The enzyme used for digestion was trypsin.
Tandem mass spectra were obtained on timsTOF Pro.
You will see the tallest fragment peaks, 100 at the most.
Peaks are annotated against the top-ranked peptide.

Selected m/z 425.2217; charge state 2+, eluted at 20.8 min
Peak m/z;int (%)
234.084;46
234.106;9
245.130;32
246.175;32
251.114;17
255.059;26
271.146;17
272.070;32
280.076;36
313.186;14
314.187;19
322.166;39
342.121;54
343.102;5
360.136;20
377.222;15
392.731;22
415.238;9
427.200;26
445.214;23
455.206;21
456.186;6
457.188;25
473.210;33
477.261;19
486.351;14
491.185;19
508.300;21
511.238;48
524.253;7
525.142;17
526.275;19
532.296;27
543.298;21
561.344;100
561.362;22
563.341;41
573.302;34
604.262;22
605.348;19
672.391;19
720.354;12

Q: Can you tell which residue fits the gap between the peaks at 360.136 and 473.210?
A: A residue mass of 113.084, that of leucine or isoleucine (L/I), matches the observed gap of 113.074.

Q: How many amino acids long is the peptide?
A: Peptide length = 7 residues.

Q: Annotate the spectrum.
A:
ion	m/z
b2-NH3	272.070
internal QAL	313.186
b3-H2O	342.121
b3-NH3	343.102
b3	360.136
y3	377.222
internal ALMV	415.238
b4-H2O	455.206
b4-NH3	456.186
b4	473.210
y5	561.344
b5	604.262

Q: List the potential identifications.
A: C[+57.0215]QALMVK - highly likely, 95%